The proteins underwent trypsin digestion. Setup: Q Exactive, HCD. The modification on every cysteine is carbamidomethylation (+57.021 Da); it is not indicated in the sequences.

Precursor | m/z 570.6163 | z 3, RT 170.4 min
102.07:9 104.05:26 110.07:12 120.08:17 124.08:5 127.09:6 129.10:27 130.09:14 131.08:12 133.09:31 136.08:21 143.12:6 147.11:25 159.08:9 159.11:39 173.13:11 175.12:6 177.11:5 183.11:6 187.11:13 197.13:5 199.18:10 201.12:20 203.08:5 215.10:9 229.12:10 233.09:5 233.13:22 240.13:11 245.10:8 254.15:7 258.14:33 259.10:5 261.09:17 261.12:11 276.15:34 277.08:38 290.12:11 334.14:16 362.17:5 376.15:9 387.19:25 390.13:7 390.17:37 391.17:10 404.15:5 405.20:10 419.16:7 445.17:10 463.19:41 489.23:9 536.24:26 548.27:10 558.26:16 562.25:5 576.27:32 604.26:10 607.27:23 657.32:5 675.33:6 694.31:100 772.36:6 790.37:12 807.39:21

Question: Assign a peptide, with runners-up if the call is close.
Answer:
1. SVM[Oxidation]EIVDLISAMEEK, secure, 99%

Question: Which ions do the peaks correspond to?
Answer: 104.05 imm(M) | 129.10 y(1)-H2O | 130.09 y(1)-NH3 | 131.08 int SA-CO | 147.11 y(1) | 159.08 int SA | 159.11 a(2) | 173.13 int IS-CO | 183.11 int IS-H2O | 187.11 b(2) | 201.12 int IS | 203.08 int AM | 215.10 int VD | 229.12 int DL | 233.09 int ME-CO | 258.14 y(2)-H2O | 261.09 int ME | 276.15 y(2) | 277.08 int M[Oxidation]E | 290.12 int SAM | 334.14 b(3) | 376.15 int VM[Oxidation]E | 387.19 y(3)-H2O | 390.13 int MEE | 405.20 y(3) | 419.16 int SAME | 445.17 b(4)-H2O | 463.19 b(4) | 489.23 int VM[Oxidation]EI | 536.24 y(4) | 548.27 a(5) | 558.26 b(5)-H2O | 576.27 b(5) | 607.27 y(5) | 657.32 b(6)-H2O | 675.33 b(6) | 694.31 y(6) | 772.36 b(7)-H2O | 790.37 b(7) | 807.39 y(7)

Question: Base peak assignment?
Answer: The peak at m/z 694.31 is the ion y(6), which here means the last 6 residues (SAMEEK), charge 1+.